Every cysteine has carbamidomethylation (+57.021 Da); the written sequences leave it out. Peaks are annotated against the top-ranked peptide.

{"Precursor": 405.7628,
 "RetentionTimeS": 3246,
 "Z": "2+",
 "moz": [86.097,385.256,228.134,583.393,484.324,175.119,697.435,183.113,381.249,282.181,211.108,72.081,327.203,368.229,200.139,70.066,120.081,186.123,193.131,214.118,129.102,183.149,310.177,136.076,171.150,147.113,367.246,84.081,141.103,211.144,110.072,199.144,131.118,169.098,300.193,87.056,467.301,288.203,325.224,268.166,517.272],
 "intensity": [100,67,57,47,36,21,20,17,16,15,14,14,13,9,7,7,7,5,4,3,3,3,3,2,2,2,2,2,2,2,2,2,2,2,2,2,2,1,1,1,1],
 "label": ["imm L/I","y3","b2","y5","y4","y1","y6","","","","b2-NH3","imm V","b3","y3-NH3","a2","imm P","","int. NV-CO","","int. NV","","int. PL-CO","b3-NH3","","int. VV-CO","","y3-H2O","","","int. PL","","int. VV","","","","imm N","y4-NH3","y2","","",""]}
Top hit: LNVVPLR
Posterior probability: 99%
Mods: none | Calculated monoisotopic mass: 809.5123 Da | Bond coverage: 6 of 6 | Observed mass: 809.511 Da

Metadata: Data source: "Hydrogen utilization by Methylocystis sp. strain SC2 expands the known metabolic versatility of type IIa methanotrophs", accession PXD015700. Organism: Methylocystis hydrogenophila. Sample conditions: strain: SC2; material: cells. Enzyme: trypsin. Acquired on Q Exactive.